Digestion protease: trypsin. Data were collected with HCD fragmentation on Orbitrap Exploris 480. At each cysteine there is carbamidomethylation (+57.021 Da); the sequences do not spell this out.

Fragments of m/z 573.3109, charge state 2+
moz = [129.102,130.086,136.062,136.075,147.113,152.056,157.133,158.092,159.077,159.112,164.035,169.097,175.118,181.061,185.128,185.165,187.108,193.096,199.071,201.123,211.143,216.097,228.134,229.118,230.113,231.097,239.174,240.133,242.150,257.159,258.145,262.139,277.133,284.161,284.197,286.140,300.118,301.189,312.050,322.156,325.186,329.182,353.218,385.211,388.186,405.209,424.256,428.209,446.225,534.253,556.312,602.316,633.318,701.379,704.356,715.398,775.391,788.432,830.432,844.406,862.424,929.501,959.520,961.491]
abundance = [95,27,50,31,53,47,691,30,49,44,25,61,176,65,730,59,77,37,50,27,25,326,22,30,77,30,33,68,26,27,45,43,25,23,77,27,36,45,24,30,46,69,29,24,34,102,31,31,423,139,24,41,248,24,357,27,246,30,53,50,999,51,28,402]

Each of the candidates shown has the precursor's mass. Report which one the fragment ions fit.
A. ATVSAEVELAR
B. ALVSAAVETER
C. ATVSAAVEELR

B, namely ALVSAAVETER. Matches (b and y ions) = 1 for A, 10 for B and 1 for C.

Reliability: very strong, 99%
Matched peaks:
175.118: y1
405.209: y3
534.253: y4
633.318: y5
704.356: y6
775.391: y7
862.424: y8
961.491: y9
185.128: b2
284.197: b3
158.092: y1-NH3
388.186: y3-NH3
844.406: y8-H2O
353.218: b4-H2O
424.256: b5-H2O
157.133: a2
159.077: int(SA)
159.112: int(VS-CO)
169.097: int(VS-H2O)
187.108: int(VS)
201.123: int(VE-CO)
229.118: int(VE)
230.113: int(SAA)
231.097: int(ET)
240.133: int(VSA-H2O)
242.150: int(AAV)
258.145: int(VSA)
329.182: int(VSAA)